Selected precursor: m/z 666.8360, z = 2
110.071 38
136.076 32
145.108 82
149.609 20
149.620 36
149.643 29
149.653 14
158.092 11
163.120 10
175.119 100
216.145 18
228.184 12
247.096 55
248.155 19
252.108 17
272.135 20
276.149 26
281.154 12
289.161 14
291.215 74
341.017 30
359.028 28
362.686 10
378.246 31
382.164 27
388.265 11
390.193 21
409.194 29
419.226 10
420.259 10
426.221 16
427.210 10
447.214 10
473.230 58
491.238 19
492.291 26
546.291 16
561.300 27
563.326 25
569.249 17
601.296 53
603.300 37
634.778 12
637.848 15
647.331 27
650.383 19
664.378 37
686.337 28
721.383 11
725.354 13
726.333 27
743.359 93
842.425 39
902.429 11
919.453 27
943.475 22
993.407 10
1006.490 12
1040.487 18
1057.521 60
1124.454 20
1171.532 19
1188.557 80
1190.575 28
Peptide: (itraq4)-MNTVGPYHNR - near certain, 99%
Modifications: an iTRAQ 4-plex tag on the N-terminus
Formula: C54[13C]3H89N18[15N]O16S
Monoisotopic mass: 1331.6526 Da
Mass error: +3.6 ppm
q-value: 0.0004
Protein match: Transmembrane 9 superfamily member 3 (Tm9sf3, Q9ET30)
Location: 43-52
Species: Mus musculus
Cleavage: one end was not made by the enzyme
Residues whose order the peaks leave open: P6-Y7
Peak identities:
imm(H): 110.071
imm(Y): 136.076
tag ion: 145.108
y1-NH3: 158.092
y1: 175.119
a1: 248.155
internal HN: 252.108
y2-NH3: 272.135
b1: 276.149
y2: 289.161
b2: 390.193
y3-NH3: 409.194
y3: 426.221
b3-H2O: 473.230
b3: 491.238
b5: 647.331
y5: 686.337
y6-NH3: 726.333
y6: 743.359
y7: 842.425
y8: 943.475
y9-NH3: 1040.487
y9: 1057.521

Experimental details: Material from Mus musculus was analysed. Sample details: material: sperm; itraq mix: Cmtm4 knockout and wild type. Proteins were cut into peptides with trypsin. Spectrometer: Q Exactive.